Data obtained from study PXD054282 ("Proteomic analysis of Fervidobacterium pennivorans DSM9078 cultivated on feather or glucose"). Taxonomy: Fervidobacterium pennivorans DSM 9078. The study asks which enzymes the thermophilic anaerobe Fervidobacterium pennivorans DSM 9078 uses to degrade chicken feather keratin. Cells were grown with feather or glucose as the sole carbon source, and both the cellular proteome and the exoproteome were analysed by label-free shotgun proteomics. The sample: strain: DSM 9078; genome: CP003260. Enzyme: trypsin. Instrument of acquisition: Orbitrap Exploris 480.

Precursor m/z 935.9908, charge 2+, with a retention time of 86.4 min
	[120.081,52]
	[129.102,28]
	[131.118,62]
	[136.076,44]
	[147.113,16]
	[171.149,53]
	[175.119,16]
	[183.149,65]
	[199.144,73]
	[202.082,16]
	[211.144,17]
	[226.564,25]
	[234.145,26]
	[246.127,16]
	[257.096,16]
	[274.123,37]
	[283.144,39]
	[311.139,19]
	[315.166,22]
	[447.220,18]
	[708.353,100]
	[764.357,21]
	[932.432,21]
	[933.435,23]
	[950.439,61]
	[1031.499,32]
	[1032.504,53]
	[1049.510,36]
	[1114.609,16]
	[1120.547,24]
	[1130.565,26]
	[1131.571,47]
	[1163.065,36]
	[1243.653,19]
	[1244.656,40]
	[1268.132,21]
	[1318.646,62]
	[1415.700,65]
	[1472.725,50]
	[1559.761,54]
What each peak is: 171.149 (a2) | 175.119 (y1) | 199.144 (b2) | 708.353 (y12²⁺) | 764.357 (y6) | 932.432 (y7-H2O) | 933.435 (y7-H2O iso1) | 950.439 (y7) | 1031.499 (y8-H2O) | 1049.510 (y8) | 1120.547 (y9) | 1318.646 (y11) | 1415.700 (y12) | 1472.725 (y13) | 1559.761 (y14)
Putative IDs:
#1 VVLSGPPTAVWMEETVR | 99%
PTMs: none
Theoretical neutral mass: 1869.9659 Da
Observed mass: 1869.967 Da
Residues whose order the peaks leave open: P7-T8, M12-V16